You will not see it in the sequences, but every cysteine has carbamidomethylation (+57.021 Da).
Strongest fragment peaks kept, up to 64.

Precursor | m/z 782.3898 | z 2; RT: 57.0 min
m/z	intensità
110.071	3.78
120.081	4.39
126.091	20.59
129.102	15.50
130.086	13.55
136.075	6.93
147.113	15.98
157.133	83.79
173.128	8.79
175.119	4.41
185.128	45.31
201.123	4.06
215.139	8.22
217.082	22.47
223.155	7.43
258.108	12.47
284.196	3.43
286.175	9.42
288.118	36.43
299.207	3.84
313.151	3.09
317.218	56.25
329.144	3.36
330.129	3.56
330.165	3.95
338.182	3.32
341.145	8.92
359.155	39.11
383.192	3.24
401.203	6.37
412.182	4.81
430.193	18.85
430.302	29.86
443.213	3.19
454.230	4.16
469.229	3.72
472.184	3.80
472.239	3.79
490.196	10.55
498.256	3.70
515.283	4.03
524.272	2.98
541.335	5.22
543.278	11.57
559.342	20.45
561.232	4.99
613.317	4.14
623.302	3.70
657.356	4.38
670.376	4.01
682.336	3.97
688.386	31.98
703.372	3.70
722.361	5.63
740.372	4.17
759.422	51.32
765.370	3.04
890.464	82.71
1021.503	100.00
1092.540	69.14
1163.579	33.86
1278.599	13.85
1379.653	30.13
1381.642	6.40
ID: AITDAAMMAEELK[+42.0106]K [0.99]
PTMs: acetylation on K13
Theoretical neutral mass: 1562.7684 Da
Precursor mass error: -2.2 ppm
Explained intensity: 86%
Bond coverage: 12 of 13
Order not shown by the fragments: A1-I2
Annotated peaks: {"immonium K(ac)-NH3": 126.091, "y1-H2O+": 129.102, "y1-NH3+": 130.086, "y1+": 147.113, "a2+": 157.133, "b2+": 185.128, "int. IT": 215.139, "int. TD": 217.082, "int. DAA": 258.108, "int. LK[+42.0106]": 284.196, "b3+": 286.175, "int. TDA": 288.118, "y2-H2O+": 299.207, "y2+": 317.218, "int. AEE": 330.129, "int. ITD": 330.165, "int. TDAA": 359.155, "b4-H2O+": 383.192, "b4+": 401.203, "y3+": 430.302, "int. AEEL": 443.213, "b5-H2O+": 454.230, "b5+": 472.239, "a6+": 515.283, "y4-H2O+": 541.335, "b6+": 543.278, "y4+": 559.342, "y5-H2O+": 670.376, "y5+": 688.386, "y6+": 759.422, "y7+": 890.464, "y8+": 1021.503, "y9+": 1092.540, "y10+": 1163.579, "y11+": 1278.599, "y12+": 1379.653}

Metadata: In terms of species, the sample is from Mus musculus. The study asks how reduced PABPN1 levels cause muscle wasting by comparing proteome and acetylome of mouse muscles expressing shRNA against PABPN1 with control muscles. Acetylated peptides were enriched with anti-acetyl-lysine beads and analysed alongside total proteomes. Conditions of this sample: genotype: PABPN1 knockdown (shRNA); extract: acetyl-lysine peptide enrichment. Proteolysis was carried out with trypsin. For these measurements the instrument was Q Exactive.